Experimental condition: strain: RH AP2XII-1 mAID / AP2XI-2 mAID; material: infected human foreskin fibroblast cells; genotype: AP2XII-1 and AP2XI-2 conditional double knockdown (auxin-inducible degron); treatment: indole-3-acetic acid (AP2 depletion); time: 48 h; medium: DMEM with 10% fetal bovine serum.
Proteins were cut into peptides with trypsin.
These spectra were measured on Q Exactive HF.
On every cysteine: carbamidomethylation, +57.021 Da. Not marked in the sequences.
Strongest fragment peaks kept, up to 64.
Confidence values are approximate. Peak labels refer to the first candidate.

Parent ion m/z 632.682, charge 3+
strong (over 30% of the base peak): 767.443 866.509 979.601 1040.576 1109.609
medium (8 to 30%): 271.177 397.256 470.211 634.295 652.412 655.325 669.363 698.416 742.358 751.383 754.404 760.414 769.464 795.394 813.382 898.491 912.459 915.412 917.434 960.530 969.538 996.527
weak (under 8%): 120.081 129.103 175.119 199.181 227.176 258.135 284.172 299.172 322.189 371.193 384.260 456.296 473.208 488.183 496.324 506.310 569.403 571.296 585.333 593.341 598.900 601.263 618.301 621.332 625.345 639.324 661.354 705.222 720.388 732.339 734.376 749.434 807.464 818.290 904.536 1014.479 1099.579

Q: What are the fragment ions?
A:
m/z 284.17: y2
m/z 397.26: y3
m/z 496.32: y4
m/z 652.41: y6
m/z 767.44: y7
m/z 866.51: y8
m/z 979.60: y9
m/z 299.17: b4
m/z 669.36: b7
m/z 917.43: b9
m/z 129.10: y1-H2O
m/z 1109.61: y10-NH3
m/z 734.38: y13-NH3^2+
m/z 271.18: a4
m/z 371.19: internal-LEQ

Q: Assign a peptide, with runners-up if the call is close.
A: AGGLLEQTM[+15.9949]LVN[+0.9840]GVVLHK, probability 99%